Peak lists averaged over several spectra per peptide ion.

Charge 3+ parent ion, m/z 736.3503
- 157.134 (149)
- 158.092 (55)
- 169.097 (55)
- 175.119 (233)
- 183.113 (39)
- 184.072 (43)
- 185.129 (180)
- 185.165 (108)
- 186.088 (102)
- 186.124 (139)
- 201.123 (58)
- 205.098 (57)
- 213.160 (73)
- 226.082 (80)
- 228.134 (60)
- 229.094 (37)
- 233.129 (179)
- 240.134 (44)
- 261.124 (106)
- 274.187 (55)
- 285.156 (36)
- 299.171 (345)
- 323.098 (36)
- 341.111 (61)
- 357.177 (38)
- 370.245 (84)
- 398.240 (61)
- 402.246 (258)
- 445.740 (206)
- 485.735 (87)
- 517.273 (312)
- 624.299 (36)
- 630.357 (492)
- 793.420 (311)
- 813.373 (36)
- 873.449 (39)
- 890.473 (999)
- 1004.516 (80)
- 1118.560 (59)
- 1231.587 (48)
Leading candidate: IANVNEDGFENNPYLDQVR
Confidence: 0.99
Mods: none
Theoretical neutral mass: 2206.0291 Da
Intensity explained: 84%
Protein's organism: Escherichia coli
Residues the ladder does not order: I1-A2, N5-G8
Labelled peaks: [(175.119, "y1"), (274.187, "y2"), (402.246, "y3"), (517.273, "y4"), (630.357, "y5"), (793.420, "y6"), (890.473, "y7"), (445.740, "y7++"), (1004.516, "y8"), (1118.560, "y9"), (624.299, "y10++"), (185.129, "b2"), (299.171, "b3"), (398.240, "b4"), (813.373, "b8"), (158.092, "y1-NH3"), (873.449, "y7-NH3"), (157.134, "a2"), (370.245, "a4"), (186.088, "internal AN"), (205.098, "internal GF"), (228.134, "internal QV"), (229.094, "internal NN"), (233.129, "internal PY-CO"), (261.124, "internal PY"), (285.156, "internal ANV"), (357.177, "internal LDQ")]

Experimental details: This sample is of Escherichia coli origin. These are HCD spectra.